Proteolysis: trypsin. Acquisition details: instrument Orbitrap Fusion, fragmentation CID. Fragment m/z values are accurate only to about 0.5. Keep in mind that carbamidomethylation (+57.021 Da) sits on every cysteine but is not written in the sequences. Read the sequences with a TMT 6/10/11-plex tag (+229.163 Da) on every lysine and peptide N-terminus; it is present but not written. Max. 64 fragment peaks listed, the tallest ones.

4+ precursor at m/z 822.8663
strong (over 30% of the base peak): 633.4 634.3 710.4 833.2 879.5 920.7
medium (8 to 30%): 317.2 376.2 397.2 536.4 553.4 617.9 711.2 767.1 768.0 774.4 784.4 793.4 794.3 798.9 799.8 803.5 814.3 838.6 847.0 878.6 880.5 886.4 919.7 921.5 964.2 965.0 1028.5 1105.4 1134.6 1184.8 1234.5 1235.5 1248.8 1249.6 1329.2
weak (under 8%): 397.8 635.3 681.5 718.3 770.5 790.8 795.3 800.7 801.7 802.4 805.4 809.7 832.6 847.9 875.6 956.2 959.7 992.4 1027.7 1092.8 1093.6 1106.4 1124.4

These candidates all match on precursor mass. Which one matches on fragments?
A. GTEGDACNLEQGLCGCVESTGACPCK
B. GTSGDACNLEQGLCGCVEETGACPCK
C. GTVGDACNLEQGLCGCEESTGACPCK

The answer is GTSGDACNLEQGLCGCVEETGACPCK, option B. The matched b and y ions number 9 for A, 17 for B and 7 for C.

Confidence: very strong, 99%
Explained peaks: 376.2 y_1+, 536.4 y_2+, 633.4 y_3+, 317.2 y_3++, 793.4 y_4+, 397.2 y_4++, 770.5 y_11++, 798.9 y_12++, 964.2 y_15++, 1092.8 y_17++, 718.3 b_6+, 992.4 b_8+, 1105.4 b_9+, 553.4 b_9++, 1234.5 b_10+, 710.4 b_12++, 767.1 b_13++, 847.0 b_14++, 875.6 b_15++, 1184.8 b_20++, 1248.8 b_22++, 634.3 y_3+ M+1, 794.3 y_4+ M+1, 1106.4 b_9+ M+1, 1235.5 b_10+ M+1